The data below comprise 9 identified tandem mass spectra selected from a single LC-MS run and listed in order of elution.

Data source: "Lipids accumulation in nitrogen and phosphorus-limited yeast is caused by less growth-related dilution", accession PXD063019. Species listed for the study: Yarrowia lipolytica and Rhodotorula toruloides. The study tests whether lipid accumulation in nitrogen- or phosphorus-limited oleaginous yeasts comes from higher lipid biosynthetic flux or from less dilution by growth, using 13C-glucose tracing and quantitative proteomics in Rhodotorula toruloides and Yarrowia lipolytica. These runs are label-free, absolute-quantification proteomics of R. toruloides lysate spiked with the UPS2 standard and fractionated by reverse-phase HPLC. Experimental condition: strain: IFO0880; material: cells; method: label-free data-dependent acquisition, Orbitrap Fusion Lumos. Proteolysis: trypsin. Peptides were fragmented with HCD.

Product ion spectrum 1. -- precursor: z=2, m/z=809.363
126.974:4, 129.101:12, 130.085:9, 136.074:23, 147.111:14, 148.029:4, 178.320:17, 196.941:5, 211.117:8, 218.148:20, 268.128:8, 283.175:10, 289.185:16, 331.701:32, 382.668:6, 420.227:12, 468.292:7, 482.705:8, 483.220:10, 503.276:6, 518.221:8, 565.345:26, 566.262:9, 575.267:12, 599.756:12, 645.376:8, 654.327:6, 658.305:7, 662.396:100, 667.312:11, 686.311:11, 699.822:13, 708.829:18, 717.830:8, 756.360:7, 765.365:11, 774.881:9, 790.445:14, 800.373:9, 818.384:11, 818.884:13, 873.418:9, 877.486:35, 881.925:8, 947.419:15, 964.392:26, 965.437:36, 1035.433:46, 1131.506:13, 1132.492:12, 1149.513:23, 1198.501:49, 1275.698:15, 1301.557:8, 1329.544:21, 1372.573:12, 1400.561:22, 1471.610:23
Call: AREEAEYDAYMAAK
Probability correct: 99%
Modifications: none
Theoretical neutral mass: 1616.7141 Da
Share of listed intensity explained: 42%
Fragment ions: 129.101 (y1-H2O) | 130.085 (y1-NH3) | 136.074 (Imm-Y) | 147.111 (y1) | 211.117 (b2-NH3) | 218.148 (y2) | 289.185 (y3) | 420.227 (y4) | 482.705 (b8++) | 518.221 (b9++) | 566.262 (y5-NH3) | 599.756 (b10++) | 654.327 (y6) | 686.311 (b6) | 800.373 (parent-H2O++) | 964.392 (b8) | 1035.433 (b9) | 1132.492 (y10) | 1198.501 (b10) | 1329.544 (b11) | 1372.573 (y12-H2O) | 1400.561 (b12) | 1471.610 (b13)

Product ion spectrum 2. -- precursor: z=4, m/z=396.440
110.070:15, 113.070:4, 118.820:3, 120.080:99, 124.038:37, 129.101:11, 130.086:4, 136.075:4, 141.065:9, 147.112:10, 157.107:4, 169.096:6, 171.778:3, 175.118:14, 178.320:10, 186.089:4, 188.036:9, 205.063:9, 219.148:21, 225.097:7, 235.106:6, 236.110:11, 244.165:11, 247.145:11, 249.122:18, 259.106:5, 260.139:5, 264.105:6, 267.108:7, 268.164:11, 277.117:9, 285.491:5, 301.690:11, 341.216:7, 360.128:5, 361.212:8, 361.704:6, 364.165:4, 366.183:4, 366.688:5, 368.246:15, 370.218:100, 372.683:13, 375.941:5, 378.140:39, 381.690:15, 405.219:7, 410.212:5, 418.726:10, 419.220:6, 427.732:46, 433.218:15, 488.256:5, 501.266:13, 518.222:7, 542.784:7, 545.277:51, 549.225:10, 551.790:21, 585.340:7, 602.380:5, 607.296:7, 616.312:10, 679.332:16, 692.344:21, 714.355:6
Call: GM(ox)FETFDHSAIRR
Probability correct: 99%
Modifications: oxidation on M2
Theoretical neutral mass: 1581.7358 Da
Share of listed intensity explained: 51%
Fragment ions: 110.070 (Imm-H) | 120.080 (Imm-F) | 141.065 (b2-CH4SO) | 157.107 (y1-H2O) | 175.118 (y1) | 205.063 (b2) | 225.097 (internal HS) | 247.145 (y6+++) | 249.122 (internal TF) | 259.106 (internal FE-H2O) | 277.117 (internal FE) | 285.491 (y7+++) | 301.690 (y5++) | 361.212 (y6-H2O++) | 361.704 (y6-NH3++) | 370.218 (y6++) | 418.726 (y7-H2O++) | 419.220 (y7-NH3++) | 427.732 (y7++) | 501.266 (y8++) | 518.222 (b5-CH4SO) | 542.784 (y9-H2O++) | 551.790 (y9++) | 585.340 (y5-NH3) | 616.312 (y10++)

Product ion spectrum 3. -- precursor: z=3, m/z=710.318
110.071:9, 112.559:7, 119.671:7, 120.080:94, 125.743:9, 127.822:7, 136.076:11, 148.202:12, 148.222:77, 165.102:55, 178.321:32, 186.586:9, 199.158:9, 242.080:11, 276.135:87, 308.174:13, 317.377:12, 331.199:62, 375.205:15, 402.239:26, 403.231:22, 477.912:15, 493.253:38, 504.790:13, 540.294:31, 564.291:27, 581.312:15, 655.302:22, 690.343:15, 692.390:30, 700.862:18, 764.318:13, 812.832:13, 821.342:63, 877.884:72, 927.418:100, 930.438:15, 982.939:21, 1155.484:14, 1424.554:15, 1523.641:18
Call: FQVLNQDEHDEENEAPSK
Probability correct: 90%
Modifications: none
Theoretical neutral mass: 2127.9345 Da
Share of listed intensity explained: 51%
Fragment ions: 110.071 (Imm-H) | 120.080 (Imm-F) | 276.135 (b2) | 331.199 (y3) | 375.205 (b3) | 402.239 (y4) | 764.318 (y13++) | 812.832 (y14-NH3++) | 821.342 (y14++) | 877.884 (y15++) | 927.418 (y16++) | 982.939 (y17-NH3++) | 1155.484 (y10)

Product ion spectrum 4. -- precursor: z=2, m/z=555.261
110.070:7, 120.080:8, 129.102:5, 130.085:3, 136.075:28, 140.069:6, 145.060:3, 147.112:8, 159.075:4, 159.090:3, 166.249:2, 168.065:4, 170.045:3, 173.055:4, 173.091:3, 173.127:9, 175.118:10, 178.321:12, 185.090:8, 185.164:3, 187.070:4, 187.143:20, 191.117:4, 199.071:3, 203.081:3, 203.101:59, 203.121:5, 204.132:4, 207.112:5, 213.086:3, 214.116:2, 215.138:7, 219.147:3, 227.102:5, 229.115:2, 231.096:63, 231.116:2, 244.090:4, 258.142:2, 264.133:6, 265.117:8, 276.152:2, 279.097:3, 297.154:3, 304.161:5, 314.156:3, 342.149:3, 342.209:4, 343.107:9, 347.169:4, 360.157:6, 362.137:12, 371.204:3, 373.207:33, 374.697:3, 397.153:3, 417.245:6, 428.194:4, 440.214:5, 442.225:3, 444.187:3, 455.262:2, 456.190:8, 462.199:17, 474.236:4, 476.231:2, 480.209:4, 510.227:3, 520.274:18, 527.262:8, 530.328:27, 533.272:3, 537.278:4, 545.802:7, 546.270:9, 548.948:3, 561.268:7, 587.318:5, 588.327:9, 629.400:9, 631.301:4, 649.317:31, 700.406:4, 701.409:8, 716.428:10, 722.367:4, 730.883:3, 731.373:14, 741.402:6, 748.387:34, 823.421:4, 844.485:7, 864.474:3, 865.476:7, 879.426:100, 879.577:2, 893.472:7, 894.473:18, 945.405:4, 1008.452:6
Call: TEMVEFPEK
Probability correct: 99%
Modifications: none
Theoretical neutral mass: 1108.5111 Da
Share of listed intensity explained: 48%
Fragment ions: 120.080 (Imm-F) | 129.102 (y1-H2O) | 130.085 (y1-NH3) | 147.112 (y1) | 203.101 (a2) | 203.121 (internal MV-CO) | 213.086 (b2-H2O) | 227.102 (internal PE) | 229.115 (internal VE) | 231.096 (b2) | 231.116 (internal MV) | 258.142 (y2-H2O) | 276.152 (y2) | 342.149 (internal EMV-H2O) | 360.157 (internal EMV) | 362.137 (b3) | 373.207 (y3) | 374.697 (y6++) | 440.214 (y7++) | 520.274 (y4) | 631.301 (y5-H2O) | 649.317 (y5) | 748.387 (y6) | 879.426 (y7) | 945.405 (b8-H2O) | 1008.452 (y8)

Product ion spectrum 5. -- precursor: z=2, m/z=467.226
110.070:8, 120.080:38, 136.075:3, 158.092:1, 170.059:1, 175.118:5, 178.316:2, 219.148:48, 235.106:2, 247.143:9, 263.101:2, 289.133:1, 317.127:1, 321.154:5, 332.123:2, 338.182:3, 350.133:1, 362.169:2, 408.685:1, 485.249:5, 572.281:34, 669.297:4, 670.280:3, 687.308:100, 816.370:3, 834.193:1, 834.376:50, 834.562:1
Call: VFDSFYR
Probability correct: 99%
Modifications: none
Theoretical neutral mass: 932.4392 Da
Share of listed intensity explained: 95%
Fragment ions: 120.080 (Imm-F) | 136.075 (Imm-Y) | 158.092 (y1-NH3) | 175.118 (y1) | 219.148 (a2) | 235.106 (internal SF) | 247.143 (b2) | 263.101 (internal FD) | 321.154 (y2-NH3) | 332.123 (internal FDS-H2O) | 338.182 (y2) | 350.133 (internal FDS) | 362.169 (b3) | 408.685 (y6-H2O++) | 485.249 (y3) | 572.281 (y4) | 669.297 (y5-H2O) | 670.280 (y5-NH3) | 687.308 (y5) | 816.370 (y6-H2O) | 834.376 (y6)

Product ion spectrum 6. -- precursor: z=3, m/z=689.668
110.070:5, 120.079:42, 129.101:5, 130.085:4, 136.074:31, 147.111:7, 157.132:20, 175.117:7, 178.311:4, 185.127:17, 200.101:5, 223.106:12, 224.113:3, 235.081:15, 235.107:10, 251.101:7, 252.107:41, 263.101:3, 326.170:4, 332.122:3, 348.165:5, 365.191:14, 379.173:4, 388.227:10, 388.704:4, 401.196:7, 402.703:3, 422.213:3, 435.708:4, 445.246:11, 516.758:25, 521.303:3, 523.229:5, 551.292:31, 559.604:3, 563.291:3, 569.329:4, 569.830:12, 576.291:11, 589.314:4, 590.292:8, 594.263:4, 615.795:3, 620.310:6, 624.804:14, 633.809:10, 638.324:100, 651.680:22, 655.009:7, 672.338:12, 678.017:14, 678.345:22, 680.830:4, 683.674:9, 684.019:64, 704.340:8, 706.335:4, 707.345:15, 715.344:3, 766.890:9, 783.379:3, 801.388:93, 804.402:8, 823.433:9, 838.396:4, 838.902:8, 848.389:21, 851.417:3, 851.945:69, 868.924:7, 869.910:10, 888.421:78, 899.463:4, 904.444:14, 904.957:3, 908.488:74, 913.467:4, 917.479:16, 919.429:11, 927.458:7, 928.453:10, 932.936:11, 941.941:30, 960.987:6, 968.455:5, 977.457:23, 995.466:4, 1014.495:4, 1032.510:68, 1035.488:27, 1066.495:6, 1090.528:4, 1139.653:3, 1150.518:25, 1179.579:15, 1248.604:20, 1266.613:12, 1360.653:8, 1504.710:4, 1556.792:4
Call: LAGSPHGSPLDFSYSYNVR
Probability correct: 99%
Modifications: none
Theoretical neutral mass: 2065.9858 Da
Share of listed intensity explained: 59%
Fragment ions: 110.070 (Imm-H) | 120.079 (Imm-F) | 136.074 (Imm-Y) | 157.132 (a2) | 175.117 (y1) | 185.127 (b2) | 223.106 (internal SY-CO) | 235.107 (internal FS) | 251.101 (internal SY) | 263.101 (internal DF) | 326.170 (internal PLD) | 379.173 (internal GSPH) | 388.227 (y3) | 401.196 (y6++) | 402.703 (b9++) | 435.708 (y7-H2O++) | 516.758 (b11++) | 551.292 (y4) | 563.291 (b6) | 590.292 (b12++) | 620.310 (b7) | 624.804 (b13-H2O++) | 633.809 (b13++) | 638.324 (y5) | 680.830 (y11++) | 683.674 (parent-H2O+++) | 706.335 (b14-H2O++) | 707.345 (b8) | 715.344 (b14++) | 783.379 (y6-H2O) | 801.388 (y6) | 804.402 (b9) | 869.910 (y15++) | 888.421 (y7) | 899.463 (b10-H2O) | 917.479 (b10) | 932.936 (y17-H2O++) | 941.941 (y17++) | 968.455 (y18-H2O++) | 977.457 (y18++) | 1014.495 (b11-H2O) | 1032.510 (b11) | 1035.488 (y8) | 1150.518 (y9) | 1179.579 (b12) | 1248.604 (b13-H2O) | 1266.613 (b13) | 1360.653 (y11) | 1504.710 (y13)

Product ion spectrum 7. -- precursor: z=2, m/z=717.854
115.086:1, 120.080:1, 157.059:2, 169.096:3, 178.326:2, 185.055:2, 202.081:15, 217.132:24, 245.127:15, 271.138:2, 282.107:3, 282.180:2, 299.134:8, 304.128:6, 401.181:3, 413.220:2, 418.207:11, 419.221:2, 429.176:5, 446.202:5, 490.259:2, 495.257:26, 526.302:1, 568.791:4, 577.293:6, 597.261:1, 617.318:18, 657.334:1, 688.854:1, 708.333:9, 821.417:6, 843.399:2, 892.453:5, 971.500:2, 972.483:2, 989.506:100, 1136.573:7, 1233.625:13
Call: SNPFPALMSASNAK
Probability correct: 99%
Modifications: none
Theoretical neutral mass: 1433.6973 Da
Share of listed intensity explained: 94%
Fragment ions: 120.080 (Imm-F) | 169.096 (internal PA) | 185.055 (b2-NH3) | 202.081 (b2) | 217.132 (internal PF-CO) | 245.127 (internal PF) | 271.138 (a3) | 282.107 (b3-NH3) | 282.180 (internal PAL) | 299.134 (b3) | 413.220 (internal PFPA) | 418.207 (a4) | 419.221 (y4) | 429.176 (b4-NH3) | 446.202 (b4) | 490.259 (y5) | 495.257 (y10++) | 526.302 (internal PFPAL) | 568.791 (y11++) | 577.293 (y6) | 597.261 (b6-NH3) | 617.318 (y12++) | 708.333 (y7) | 821.417 (y8) | 892.453 (y9) | 971.500 (y10-H2O) | 972.483 (y10-NH3) | 989.506 (y10) | 1136.573 (y11) | 1233.625 (y12)

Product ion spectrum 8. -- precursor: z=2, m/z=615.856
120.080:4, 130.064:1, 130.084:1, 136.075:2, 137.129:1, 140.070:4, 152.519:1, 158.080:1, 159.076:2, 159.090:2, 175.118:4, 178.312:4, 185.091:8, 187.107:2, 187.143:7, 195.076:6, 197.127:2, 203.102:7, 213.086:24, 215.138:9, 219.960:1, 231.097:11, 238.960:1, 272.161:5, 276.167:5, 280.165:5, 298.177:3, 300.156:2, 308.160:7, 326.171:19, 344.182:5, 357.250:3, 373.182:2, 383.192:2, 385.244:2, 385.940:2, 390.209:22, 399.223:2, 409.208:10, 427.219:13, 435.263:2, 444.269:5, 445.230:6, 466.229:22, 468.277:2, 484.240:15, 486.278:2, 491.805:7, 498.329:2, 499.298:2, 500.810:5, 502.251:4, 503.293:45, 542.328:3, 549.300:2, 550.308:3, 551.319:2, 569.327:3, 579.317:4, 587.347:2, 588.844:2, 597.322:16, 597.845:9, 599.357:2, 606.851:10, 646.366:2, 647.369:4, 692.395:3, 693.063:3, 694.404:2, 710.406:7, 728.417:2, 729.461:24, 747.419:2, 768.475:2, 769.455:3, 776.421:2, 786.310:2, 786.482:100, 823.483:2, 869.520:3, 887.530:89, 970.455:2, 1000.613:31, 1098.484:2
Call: ETLTGLLLNTR
Probability correct: 99%
Modifications: none
Theoretical neutral mass: 1229.6980 Da
Share of listed intensity explained: 76%
Fragment ions: 159.076 (internal TG) | 175.118 (y1) | 187.143 (internal TL-CO) | 197.127 (internal TL-H2O) | 203.102 (a2) | 213.086 (b2-H2O) | 215.138 (internal TL) | 231.097 (b2) | 272.161 (internal LTG) | 276.167 (y2) | 326.171 (b3-H2O) | 344.182 (b3) | 373.182 (y3-NH3) | 385.244 (internal LTGL) | 390.209 (y3) | 427.219 (b4-H2O) | 435.263 (y8-H2O++) | 444.269 (y8++) | 445.230 (b4) | 484.240 (b5-H2O) | 491.805 (y9-H2O++) | 500.810 (y9++) | 502.251 (b5) | 503.293 (y4) | 542.328 (y10-H2O++) | 597.322 (b6-H2O) | 606.851 (parent-H2O++) | 710.406 (b7-H2O) | 728.417 (b7) | 729.461 (y6) | 768.475 (y7-H2O) | 769.455 (y7-NH3) | 786.482 (y7) | 869.520 (y8-H2O) | 887.530 (y8) | 1000.613 (y9)

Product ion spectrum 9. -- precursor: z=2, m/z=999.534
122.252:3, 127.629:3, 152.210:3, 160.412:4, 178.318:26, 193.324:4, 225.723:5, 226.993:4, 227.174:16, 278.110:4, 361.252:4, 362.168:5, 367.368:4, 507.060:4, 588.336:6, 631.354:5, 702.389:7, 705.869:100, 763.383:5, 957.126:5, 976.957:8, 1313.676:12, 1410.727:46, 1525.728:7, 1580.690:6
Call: ILVFDPPETNAVASLQQR
Probability correct: 90%
Modifications: none
Theoretical neutral mass: 1997.0582 Da
Share of listed intensity explained: 68%
Fragment ions: 227.174 (b2) | 362.168 (internal VFD) | 588.336 (b5) | 631.354 (y5) | 702.389 (y6) | 705.869 (y13++) | 763.383 (y14++) | 1313.676 (y12) | 1410.727 (y13)